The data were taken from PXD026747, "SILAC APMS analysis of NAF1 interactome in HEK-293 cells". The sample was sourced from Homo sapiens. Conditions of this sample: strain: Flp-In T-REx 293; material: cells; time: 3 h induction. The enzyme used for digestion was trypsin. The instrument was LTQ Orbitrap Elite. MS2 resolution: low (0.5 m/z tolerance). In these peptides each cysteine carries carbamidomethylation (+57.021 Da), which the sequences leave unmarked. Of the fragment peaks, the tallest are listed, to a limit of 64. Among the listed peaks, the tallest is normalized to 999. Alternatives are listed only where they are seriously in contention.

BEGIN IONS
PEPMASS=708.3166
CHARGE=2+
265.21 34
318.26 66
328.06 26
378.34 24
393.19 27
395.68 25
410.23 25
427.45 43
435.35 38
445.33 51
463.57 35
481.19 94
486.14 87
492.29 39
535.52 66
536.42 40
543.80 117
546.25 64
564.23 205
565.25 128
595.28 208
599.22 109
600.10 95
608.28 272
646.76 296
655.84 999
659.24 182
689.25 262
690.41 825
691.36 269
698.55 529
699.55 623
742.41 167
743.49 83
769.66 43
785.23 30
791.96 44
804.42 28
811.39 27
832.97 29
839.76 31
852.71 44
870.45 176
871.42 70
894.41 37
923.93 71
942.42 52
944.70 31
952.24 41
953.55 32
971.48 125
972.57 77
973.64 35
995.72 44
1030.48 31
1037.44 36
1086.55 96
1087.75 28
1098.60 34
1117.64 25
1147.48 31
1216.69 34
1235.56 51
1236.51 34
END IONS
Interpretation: AEEDTQFNYHR(+6) (confident, 99%)
PTMs: a heavy SILAC label on R11
Molecular formula: C54[13C]6H84N18O22
Monoisotopic mass: 1414.6209 Da
Explained intensity: 32%
Bond coverage: 9 of 10
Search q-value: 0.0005
Organism: Homo sapiens
Precursor neutral mass: 1414.619 Da
Peaks accounted for:
* 318.26 = y(2)
* 481.19 = y(3)
* 486.14 = y(7)^2
* 543.80 = y(8)^2
* 546.25 = b(5)
* 595.28 = y(4)
* 608.28 = y(9)^2
* 699.55 = p-H2O^2
* 742.41 = y(5)
* 743.49 = y(5) isotope
* 870.45 = y(6)
* 871.42 = y(6) isotope
* 953.55 = y(7)-H2O
* 971.48 = y(7)
* 972.57 = y(7) isotope
* 1086.55 = y(8)
* 1235.56 = b(10)
* 1236.51 = b(10) isotope